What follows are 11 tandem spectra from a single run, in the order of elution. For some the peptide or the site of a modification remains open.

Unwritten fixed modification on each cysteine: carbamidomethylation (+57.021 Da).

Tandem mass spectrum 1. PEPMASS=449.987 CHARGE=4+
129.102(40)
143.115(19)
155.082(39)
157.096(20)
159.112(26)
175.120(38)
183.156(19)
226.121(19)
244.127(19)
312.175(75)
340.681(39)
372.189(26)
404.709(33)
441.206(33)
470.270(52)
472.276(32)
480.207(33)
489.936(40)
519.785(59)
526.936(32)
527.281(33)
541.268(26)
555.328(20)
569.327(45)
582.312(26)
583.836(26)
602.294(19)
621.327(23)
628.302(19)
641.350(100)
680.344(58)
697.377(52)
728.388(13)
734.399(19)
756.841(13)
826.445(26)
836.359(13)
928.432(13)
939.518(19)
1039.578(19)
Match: EAESVDKVLEQKEHR [0.95]
Mods: none | Theoretical neutral mass: 1795.9064 Da | Bond coverage: 8 of 14 | Protein match: Heterogeneous nuclear ribonucleoprotein A/B-like isoform X1 (LOC109060865, A0A8C1P340) | Observed mass: 1795.919 Da | Order not fixed by the main ion series: E1-E3, S4-V5, L9-E10, Q11-E13
Annotation:
- y1, 175.120
- y2, 312.175
- y5-NH3^2+, 340.681
- y6-H2O^2+, 404.709
- y12^3+, 489.936
- y8^2+, 519.785
- y9^2+, 583.836
- y10^2+, 641.350
- y5-NH3, 680.344
- y5, 697.377
- y12^2+, 734.399
- y7, 939.518

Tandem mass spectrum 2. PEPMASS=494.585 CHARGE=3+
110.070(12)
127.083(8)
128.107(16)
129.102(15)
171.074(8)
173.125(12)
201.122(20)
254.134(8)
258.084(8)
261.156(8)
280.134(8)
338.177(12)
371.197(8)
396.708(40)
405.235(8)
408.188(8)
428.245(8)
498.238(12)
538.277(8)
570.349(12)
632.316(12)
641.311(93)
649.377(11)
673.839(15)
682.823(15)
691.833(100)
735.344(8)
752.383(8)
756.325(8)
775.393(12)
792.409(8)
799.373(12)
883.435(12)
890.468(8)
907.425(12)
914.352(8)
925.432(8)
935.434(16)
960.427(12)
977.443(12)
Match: VTSTVSDFEANRR [0.90]
Mods: none | Theoretical neutral mass: 1480.7270 Da | Bond coverage: 3 of 12 | Observed mass: 1480.733 Da | Order not fixed by the main ion series: S3-D7, F8-R13
Annotation:
- a2, 173.125
- b2, 201.122
- y6^2+, 396.708
- y11^2+, 641.311
- y12-H2O^2+, 682.823
- y12^2+, 691.833
- y6, 792.409
- y8-NH3, 977.443

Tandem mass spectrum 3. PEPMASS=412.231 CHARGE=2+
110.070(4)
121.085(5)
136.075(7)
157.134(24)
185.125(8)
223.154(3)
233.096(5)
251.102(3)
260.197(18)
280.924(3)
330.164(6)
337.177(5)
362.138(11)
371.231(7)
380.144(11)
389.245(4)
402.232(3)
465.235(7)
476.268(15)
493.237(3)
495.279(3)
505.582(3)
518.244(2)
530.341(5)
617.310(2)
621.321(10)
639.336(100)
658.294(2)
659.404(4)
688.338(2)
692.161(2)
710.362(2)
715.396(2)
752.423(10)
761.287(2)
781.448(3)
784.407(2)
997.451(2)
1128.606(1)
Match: ALYSEIK [0.95]
Mods: none | Theoretical neutral mass: 822.4487 Da | Bond coverage: 5 of 6 | Observed mass: 822.447 Da | Order not fixed by the main ion series: I6-K7
Annotation:
- Y immonium, 136.075
- a2, 157.134
- internal-YS, 251.102
- y2, 260.197
- internal-SEI, 330.164
- internal-YSE-H2O, 362.138
- y3-H2O, 371.231
- internal-YSE, 380.144
- y3, 389.245
- y4, 476.268
- y5-H2O, 621.321
- y5, 639.336
- y6, 752.423

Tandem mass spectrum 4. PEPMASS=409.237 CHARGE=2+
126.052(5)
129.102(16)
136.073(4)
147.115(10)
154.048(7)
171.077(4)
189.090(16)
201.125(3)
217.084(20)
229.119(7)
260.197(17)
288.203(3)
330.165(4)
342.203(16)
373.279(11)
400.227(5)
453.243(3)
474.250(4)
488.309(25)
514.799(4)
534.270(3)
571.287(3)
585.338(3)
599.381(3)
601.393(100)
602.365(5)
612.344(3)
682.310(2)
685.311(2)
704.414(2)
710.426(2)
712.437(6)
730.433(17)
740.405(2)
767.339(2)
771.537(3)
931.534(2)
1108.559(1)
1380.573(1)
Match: SEIDLLK [0.95]
Mods: none | Theoretical neutral mass: 816.4593 Da | Bond coverage: 6 of 6 | Observed mass: 816.459 Da | Order not fixed by the main ion series: none
Annotation:
- y1-H2O, 129.102
- y1, 147.115
- a2, 189.090
- internal-ID-CO, 201.125
- b2, 217.084
- internal-ID, 229.119
- y2, 260.197
- b3, 330.165
- internal-IDL, 342.203
- y3, 373.279
- precursor-H2O^2+, 400.227
- y4, 488.309
- y5, 601.393
- y6, 730.433

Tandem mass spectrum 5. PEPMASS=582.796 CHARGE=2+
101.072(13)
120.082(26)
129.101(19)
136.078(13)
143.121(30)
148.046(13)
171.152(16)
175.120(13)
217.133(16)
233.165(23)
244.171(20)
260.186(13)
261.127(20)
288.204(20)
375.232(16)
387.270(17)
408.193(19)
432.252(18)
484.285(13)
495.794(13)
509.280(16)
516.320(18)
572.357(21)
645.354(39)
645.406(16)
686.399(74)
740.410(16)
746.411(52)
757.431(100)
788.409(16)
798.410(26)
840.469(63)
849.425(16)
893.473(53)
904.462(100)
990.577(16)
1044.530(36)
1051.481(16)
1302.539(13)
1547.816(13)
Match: KDEFEEVLR [0.85]
Mods: none | Theoretical neutral mass: 1163.5823 Da | Bond coverage: 5 of 8 | Protein match: Flocculation protein FLO11-like isoform X1 (LOC109087775, A0A9Q9WWK5) | Observed mass: 1163.577 Da | Order not fixed by the main ion series: K1-F4
Annotation:
- F immonium, 120.082
- y1, 175.120
- y2, 288.204
- y3, 387.270
- y4, 516.320
- y5, 645.354
- y7-NH3, 904.462

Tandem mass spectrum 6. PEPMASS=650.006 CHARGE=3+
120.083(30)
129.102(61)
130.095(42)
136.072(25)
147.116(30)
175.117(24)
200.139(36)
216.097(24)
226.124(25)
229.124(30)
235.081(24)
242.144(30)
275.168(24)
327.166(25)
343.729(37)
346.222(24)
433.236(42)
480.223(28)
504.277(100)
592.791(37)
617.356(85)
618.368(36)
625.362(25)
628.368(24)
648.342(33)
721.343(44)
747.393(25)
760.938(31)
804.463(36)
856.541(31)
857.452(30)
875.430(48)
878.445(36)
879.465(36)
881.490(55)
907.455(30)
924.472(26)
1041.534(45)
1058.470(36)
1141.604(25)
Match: AKEVNHEVYNFLASAGAK [0.90]
Mods: none | Theoretical neutral mass: 1946.9850 Da | Bond coverage: 8 of 17 | Observed mass: 1946.996 Da | Order not fixed by the main ion series: A1-K2, E3-V8, Y9-N10, S14-A15, G16-A17
Annotation:
- F immonium, 120.083
- y1-H2O, 129.102
- y1, 147.116
- b2, 200.139
- internal-SAG, 216.097
- y3, 275.168
- y5, 433.236
- y6, 504.277
- b10^2+, 592.791
- y7, 617.356
- y8-NH3, 747.393
- a8, 879.465
- b8, 907.455
- y10, 1041.534

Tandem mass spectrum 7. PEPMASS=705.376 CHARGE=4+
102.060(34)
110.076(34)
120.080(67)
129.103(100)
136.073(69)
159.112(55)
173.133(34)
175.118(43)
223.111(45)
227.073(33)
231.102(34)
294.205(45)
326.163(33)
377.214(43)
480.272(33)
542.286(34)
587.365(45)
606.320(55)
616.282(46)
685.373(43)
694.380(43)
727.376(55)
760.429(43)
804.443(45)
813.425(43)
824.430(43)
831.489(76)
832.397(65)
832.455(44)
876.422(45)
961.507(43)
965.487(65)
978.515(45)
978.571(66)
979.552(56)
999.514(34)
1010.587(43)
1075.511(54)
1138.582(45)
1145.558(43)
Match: no peptide assigned
Observed mass: 2817.475 Da

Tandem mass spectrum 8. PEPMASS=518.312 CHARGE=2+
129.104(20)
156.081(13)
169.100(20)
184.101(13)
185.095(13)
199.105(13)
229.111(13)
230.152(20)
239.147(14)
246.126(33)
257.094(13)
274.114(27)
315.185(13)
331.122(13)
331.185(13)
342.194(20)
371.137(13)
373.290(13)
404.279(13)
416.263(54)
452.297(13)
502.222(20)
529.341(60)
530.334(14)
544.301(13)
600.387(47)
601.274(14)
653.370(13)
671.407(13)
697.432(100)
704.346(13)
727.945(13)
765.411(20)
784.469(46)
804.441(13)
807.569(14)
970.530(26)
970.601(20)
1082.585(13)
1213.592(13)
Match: no confident match
Observed mass: 1034.609 Da

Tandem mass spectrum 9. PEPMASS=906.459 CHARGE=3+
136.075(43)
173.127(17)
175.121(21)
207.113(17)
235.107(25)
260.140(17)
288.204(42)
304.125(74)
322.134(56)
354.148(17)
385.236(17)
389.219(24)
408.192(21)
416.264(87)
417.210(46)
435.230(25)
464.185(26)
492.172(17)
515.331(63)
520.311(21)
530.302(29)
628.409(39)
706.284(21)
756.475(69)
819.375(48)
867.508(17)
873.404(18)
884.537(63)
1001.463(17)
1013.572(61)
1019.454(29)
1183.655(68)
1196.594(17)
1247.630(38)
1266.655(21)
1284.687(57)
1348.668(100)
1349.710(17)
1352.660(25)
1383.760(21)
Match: unassigned
Observed mass: 2716.355 Da

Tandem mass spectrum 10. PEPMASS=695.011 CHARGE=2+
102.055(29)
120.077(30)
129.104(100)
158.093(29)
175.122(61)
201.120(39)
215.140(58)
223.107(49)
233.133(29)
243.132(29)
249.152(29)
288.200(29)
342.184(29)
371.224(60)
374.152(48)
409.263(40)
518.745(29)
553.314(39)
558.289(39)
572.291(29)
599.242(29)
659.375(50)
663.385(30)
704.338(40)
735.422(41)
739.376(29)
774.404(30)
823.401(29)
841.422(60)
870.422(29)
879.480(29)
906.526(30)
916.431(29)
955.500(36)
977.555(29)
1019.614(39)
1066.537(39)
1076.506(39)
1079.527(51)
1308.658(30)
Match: none found
Observed mass: 1388.007 Da

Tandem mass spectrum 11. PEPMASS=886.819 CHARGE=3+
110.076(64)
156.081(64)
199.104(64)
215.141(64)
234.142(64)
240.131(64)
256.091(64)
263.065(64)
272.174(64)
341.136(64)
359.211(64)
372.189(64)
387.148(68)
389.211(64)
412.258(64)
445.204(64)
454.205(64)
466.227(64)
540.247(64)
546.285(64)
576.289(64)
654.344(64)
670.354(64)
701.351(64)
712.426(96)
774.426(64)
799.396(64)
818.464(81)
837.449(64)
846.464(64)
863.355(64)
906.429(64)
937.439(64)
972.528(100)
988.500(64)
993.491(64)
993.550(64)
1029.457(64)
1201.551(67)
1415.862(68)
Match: no confident match
Observed mass: 2657.435 Da

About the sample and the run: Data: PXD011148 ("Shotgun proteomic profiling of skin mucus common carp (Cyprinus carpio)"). Taxonomy: Cyprinus carpio. Mucus solubilized in urea/thiourea/CHAPS lysis buffer, sonicated; 1D SDS-PAGE, silver staining, in-gel trypsin digestion; nano-LC on a 25 cm PepMap C18 column, TripleTOF 5600+ with IDA library runs and SWATH quantification. Conditions of this sample: material: skin mucus; treatment: Ichthyophthirius multifiliis exposure by cohabitation; time: 9 days post-exposure; group: exposed 9 days. Cleavage enzyme: trypsin. Spectra from TripleTOF 5600.